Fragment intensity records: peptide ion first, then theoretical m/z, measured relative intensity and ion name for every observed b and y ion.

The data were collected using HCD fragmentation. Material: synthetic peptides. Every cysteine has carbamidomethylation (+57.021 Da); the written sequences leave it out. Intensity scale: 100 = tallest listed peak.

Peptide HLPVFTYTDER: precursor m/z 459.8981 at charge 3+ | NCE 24
175.119/9 (y1)
251.150/51 (b2)
260.622/8 (y4^2)
297.674/2 (b5^2)
304.162/64 (y2)
342.153/17 (y5^2)
348.197/10 (b6^2)
348.203/10 (b3)
392.677/6 (y6^2)
419.188/29 (y3)
447.271/82 (b4)
520.236/100 (y4)
594.340/56 (b5)
683.299/74 (y5)
695.388/22 (b6)
784.347/39 (y6)
858.451/3 (b7)
931.416/3 (y7)

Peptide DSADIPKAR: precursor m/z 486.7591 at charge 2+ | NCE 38
175.119/100 (y1)
203.066/17 (b2)
389.130/17 (b4)
471.304/83 (y4)
584.388/26 (y5)
699.415/21 (y6)

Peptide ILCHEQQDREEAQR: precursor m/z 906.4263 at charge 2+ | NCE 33
175.119/79 (y1)
227.175/8 (b2)
374.215/55 (y3)
387.206/14 (b3)
503.257/36 (y4)
524.265/12 (b4)
580.276/24 (y9^2)
632.300/35 (y5)
653.308/39 (b5)
713.327/36 (y11^2)
719.823/10 (b11^2)
755.341/15 (b12^2)
781.366/15 (b6)
788.401/100 (y6)
793.342/25 (y12^2)
819.370/19 (b13^2)
849.884/15 (y13^2)
909.425/8 (b7)
1024.452/80 (b8)
1159.545/9 (y9)
1180.553/10 (b9)
1309.595/20 (b10)
1438.638/43 (b11)
1637.734/37 (b13)

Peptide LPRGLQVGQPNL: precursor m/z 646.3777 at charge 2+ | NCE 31
132.102/1 (y1)
246.145/12 (y2)
333.208/2 (b6^2)
343.198/63 (y3)
367.245/1 (b3)
382.742/2 (b7^2)
411.253/2 (b8^2)
475.283/6 (b9^2)
523.809/1 (b10^2)
537.351/3 (b5)
580.830/2 (b11^2)
665.409/14 (b6)
764.478/15 (b7)
821.499/15 (b8)
949.558/100 (b9)
1160.653/1 (b11)
1178.664/1 (y11)

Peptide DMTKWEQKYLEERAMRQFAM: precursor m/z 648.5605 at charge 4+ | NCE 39
150.058/58 (y1)
221.095/19 (y2)
247.075/18 (b2)
348.122/7 (b3)
505.755/11 (y8^2)
570.276/45 (y9^2)
634.797/17 (y10^2)
691.339/50 (y11^2)
706.008/7 (y16^3)
748.707/7 (y17^3)
772.871/100 (y12^2)
782.389/11 (y18^3)
783.364/8 (y6)
791.339/8 (b6)
791.366/8 (b12^2)
836.919/33 (y13^2)
854.401/8 (y7)
900.948/24 (y14^2)
965.469/33 (y15^2)
1058.509/38 (y16^2)

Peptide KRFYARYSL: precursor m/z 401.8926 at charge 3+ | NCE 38
132.102/83 (y1)
216.640/2 (b3^2)
219.134/29 (y2)
285.203/9 (b2)
333.690/5 (b5^2)
411.740/56 (b6^2)
432.272/4 (b3)
460.237/6 (y7^2)
493.272/8 (b7^2)
536.788/3 (b8^2)
538.288/87 (y8^2)
538.298/87 (y4)
595.335/12 (b4)
609.336/100 (y5)
666.372/64 (b5)
772.399/24 (y6)
919.467/13 (y7)

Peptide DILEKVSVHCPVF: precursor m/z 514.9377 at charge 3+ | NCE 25
166.086/100 (y1)
229.118/35 (b2)
265.155/1 (y2)
342.202/10 (b3)
471.245/4 (b4)
511.287/2 (b9^2)
536.784/2 (y9^2)
591.303/33 (b10^2)
599.340/2 (b5)
601.305/7 (y10^2)
639.829/14 (b11^2)
657.847/50 (y11^2)
689.363/96 (b12^2)
1021.568/3 (b9)

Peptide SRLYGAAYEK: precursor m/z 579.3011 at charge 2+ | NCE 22
147.113/72 (y1)
244.140/7 (b2)
276.155/36 (y2)
357.224/2 (b3)
360.195/3 (b7^2)
439.219/18 (y3)
441.727/8 (b8^2)
506.248/8 (b9^2)
510.256/10 (y4)
520.288/4 (b4)
581.293/4 (y5)
638.314/9 (y6)
648.346/12 (b6)
719.383/51 (b7)
801.378/4 (y7)
882.447/67 (b8)
914.462/15 (y8)
1011.489/100 (b9)